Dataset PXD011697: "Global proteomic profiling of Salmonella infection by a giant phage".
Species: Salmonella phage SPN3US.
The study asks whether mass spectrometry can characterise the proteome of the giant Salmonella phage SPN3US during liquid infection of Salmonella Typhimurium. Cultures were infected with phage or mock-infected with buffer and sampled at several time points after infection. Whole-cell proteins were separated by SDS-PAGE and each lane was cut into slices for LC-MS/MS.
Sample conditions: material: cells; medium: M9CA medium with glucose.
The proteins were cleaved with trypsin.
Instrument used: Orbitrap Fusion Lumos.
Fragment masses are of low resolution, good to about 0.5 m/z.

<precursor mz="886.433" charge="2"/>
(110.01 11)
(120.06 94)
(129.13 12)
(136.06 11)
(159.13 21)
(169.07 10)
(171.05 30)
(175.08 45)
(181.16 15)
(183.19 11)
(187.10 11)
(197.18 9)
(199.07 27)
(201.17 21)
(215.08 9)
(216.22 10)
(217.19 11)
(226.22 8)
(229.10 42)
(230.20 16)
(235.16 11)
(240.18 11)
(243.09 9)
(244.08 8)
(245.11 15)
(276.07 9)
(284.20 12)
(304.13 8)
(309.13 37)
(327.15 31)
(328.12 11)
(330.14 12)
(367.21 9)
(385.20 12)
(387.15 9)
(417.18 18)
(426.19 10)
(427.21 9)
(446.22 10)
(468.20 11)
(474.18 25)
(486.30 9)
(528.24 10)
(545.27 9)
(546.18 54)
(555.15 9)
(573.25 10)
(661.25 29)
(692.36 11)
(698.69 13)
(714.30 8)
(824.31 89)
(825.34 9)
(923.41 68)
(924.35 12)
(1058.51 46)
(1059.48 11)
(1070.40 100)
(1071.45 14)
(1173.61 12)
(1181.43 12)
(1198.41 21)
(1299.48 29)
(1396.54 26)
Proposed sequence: LDFPTQFVYDELER
P(correct): 0.99
Formula: C82H118N18O26
Theoretical neutral mass: 1770.8465 Da
Share of listed intensity explained: 54%
Bonds covered: 12 of 13
Residues whose order the peaks leave open: L1-D2
Explained peaks:
y8: 1070.40
imm. F: 120.06
y6: 824.31
y7: 923.41
y4: 546.18
y1: 175.08
b2: 229.10
y5: 661.25
y10: 1299.48
y11: 1396.54
y9: 1198.41
a2: 201.17
y3: 417.18
y8 isotope: 1071.45
y11(2+): 698.69
y7 isotope: 924.35
imm. Y: 136.06
y4-18: 528.24
y6 isotope: 825.34
y2: 304.13